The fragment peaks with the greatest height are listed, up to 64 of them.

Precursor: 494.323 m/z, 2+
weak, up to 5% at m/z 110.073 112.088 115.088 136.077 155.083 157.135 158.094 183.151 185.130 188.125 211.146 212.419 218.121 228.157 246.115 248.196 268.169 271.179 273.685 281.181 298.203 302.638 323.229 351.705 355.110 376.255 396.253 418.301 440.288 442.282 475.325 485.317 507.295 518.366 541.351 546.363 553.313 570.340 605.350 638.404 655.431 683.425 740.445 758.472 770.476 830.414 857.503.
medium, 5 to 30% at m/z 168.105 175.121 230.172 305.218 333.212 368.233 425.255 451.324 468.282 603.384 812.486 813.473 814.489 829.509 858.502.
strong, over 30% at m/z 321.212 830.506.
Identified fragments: 175.12 = y1, 603.38 = b4, 305.22 = tag ion, 425.26 = y4-NH3, 368.23 = y3-NH3, 418.30 = b1, 553.31 = y6-NH3, 570.34 = y6, 475.33 = b2, 546.36 = b3, 158.09 = y1-NH3, 112.09 = imm R-NH3, 271.18 = y2-NH3, 268.17 = int(GPL), 442.28 = y4, 485.32 = precursor-H2O 2+, 518.37 = a3
ID: (+304.21)-LGAGPLR
Estimated probability: 90%
Alternative assignments: n/a
Modifications: a TMTpro tag on the N-terminus; Molecular formula: C38[13C]7H79N11[15N]2O11; Calculated monoisotopic mass: 986.6198 Da; Explained intensity: 24%; Cleavages seen: 5 of 6; Protein's organism: Mus musculus

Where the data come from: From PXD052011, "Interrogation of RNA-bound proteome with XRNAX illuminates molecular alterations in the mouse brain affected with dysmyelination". This one is from Mus musculus. The sample: material: whole brain. Proteins were proteolysed with trypsin. Peptides were fragmented with HCD and the spectra were recorded on Q Exactive HF-X.